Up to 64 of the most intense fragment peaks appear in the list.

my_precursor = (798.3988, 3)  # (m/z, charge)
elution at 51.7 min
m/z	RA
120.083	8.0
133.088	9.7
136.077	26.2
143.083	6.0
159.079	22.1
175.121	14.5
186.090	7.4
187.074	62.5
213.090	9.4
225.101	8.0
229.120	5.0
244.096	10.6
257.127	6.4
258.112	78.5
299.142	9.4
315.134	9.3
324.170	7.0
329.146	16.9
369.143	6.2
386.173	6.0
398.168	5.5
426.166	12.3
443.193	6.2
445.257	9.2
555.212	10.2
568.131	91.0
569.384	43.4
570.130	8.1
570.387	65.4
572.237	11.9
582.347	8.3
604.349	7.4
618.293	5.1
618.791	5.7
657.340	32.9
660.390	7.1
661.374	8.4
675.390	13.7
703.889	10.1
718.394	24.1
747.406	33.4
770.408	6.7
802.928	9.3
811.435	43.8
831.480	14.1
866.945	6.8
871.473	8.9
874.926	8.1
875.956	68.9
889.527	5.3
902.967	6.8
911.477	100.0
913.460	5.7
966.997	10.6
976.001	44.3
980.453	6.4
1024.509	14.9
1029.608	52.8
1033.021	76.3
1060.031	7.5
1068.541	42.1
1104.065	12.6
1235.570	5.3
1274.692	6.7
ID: DAAANEAEQSNEFSLRPQFLR (0.99)
Calculated mass: 2392.1408 Da
Matched intensity: 60%
Bonds covered: 12 of 20
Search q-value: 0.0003
Protein: Holliday junction branch migration complex subunit RuvB (ruvB, A0ABM9V2D2)
Taxon: Leuconostoc gasicomitatum
Observed mass: 2392.175 Da
Peak assignments:
- 175.121: y1
- 660.390: y5
- 582.347: y9(2+)
- 703.889: y11(2+)
- 747.406: y12(2+)
- 811.435: y13(2+)
- 875.956: y14(2+)
- 911.477: y15(2+)
- 976.001: y16(2+)
- 1033.021: y17(2+)
- 1068.541: y18(2+)
- 1104.065: y19(2+)
- 187.074: b2
- 258.112: b3
- 329.146: b4
- 443.193: b5
- 572.237: b6
- 802.928: y13-17(2+)
- 866.945: y14-18(2+)
- 902.967: y15-17(2+)
- 966.997: y16-18(2+)
- 1024.509: y17-17(2+)
- 1060.031: y18-17(2+)
- 426.166: b5-17
- 555.212: b6-17
- 159.079: a2
- 143.083: AA internal
- 186.090: AN internal
- 244.096: NE internal
- 257.127: AAN internal
- 315.134: ANE internal
- 386.173: AANE internal
- 120.083: Imm-F

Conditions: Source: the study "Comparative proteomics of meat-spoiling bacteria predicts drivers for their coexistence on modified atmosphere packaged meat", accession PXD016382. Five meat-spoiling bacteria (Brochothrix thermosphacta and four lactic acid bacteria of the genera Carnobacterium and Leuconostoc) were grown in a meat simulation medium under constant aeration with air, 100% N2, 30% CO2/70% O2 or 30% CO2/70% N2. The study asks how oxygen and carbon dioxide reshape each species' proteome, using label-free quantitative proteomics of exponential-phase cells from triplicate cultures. The sample: material: bacterial cells; medium: meat simulation medium; time: exponential growth phase. Peptides were generated by digestion with trypsin. The instrument was Q Exactive HF-X, and the fragmentation method was HCD.